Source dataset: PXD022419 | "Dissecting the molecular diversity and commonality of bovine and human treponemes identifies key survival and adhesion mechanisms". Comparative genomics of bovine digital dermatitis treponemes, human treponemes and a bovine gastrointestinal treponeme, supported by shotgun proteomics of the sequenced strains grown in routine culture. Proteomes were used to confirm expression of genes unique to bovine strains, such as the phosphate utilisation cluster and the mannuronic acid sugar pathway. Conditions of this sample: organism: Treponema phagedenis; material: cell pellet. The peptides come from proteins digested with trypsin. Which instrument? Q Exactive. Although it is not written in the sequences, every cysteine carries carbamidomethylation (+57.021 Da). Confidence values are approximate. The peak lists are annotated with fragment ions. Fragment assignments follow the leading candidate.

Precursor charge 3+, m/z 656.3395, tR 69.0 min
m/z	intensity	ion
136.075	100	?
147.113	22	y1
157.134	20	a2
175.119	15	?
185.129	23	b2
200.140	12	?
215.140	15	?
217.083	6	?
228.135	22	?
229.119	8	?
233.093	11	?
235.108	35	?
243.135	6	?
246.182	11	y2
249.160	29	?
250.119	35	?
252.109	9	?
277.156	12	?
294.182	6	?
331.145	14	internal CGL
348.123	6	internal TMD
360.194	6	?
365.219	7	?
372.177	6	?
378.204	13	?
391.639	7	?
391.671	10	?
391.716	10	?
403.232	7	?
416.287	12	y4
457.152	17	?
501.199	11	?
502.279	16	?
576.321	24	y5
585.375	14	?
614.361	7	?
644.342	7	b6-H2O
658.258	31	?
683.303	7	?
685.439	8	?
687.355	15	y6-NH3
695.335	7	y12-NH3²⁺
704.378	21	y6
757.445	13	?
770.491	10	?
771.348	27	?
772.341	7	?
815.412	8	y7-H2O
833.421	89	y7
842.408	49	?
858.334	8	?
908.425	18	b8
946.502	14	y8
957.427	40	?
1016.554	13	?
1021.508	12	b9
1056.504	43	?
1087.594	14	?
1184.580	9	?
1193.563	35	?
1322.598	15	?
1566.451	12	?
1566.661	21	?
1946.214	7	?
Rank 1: IATQFTMDLIEQCGLVK - firm, 99%
Formula: C86H143N21O27S2; Cleavages seen: 9 of 16; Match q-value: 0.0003; Protein: DNA polymerase III subunit alpha (dnaE, A0A0B7GS92); Precursor neutral mass: 1965.997 Da; Order not fixed by the main ion series: I1-A2, T3-D8, G14-L15